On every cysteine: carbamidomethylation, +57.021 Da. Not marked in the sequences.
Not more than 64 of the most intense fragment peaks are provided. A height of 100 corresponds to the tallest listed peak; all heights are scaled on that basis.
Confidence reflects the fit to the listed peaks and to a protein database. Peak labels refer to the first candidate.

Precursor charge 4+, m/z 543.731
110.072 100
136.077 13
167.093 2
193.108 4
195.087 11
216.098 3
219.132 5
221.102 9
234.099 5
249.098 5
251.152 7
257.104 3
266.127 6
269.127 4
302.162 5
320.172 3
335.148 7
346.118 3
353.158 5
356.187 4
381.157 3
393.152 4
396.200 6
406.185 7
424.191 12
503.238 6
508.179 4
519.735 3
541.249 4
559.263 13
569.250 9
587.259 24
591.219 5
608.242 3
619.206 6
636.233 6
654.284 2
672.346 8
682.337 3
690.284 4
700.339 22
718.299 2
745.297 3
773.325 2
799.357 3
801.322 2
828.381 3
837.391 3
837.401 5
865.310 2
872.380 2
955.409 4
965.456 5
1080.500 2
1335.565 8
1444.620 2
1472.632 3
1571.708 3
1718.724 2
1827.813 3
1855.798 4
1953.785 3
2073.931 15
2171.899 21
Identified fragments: H immonium (110.072) | Y immonium (136.077) | a2+ (167.093) | b2+ (195.087) | int GGT (216.098) | y2+ (219.132) | b3-H2O+ (234.099) | int IH (251.152) | int HQ (266.127) | b4-H2O+ (335.148) | b4+ (353.158) | y3+ (356.187) | a5+ (396.200) | b5-H2O+ (406.185) | b5+ (424.191) | y4+ (503.238) | a6+ (559.263) | b11++ (569.250) | b6+ (587.259) | a7+ (672.346) | b7-H2O+ (682.337) | b7+ (700.339) | b8+ (837.401) | b9+ (965.456) | b10+ (1080.500) | b13-H3PO4+ (1335.565) | b14-H3PO4+ (1472.632) | b15-H3PO4+ (1571.708) | b16-H3PO4+ (1718.724) | b17-H3PO4+ (1855.798) | b17+ (1953.785) | prec+ (2171.899)
Hits:
1. HGGTAYIHQDGS[+79.9663]EHVM[+15.9949]HLS: good
Formula: C88H131N28O33PS
Calculated mass: 2170.8892 Da
Bonds covered: 12 of 18
Cleavage: one end was not made by the enzyme

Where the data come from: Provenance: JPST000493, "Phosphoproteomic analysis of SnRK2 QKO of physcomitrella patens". The sample: organism: Physcomitrella patens. For digestion, trypsin was used. Acquisition instrument: TripleTOF 5600.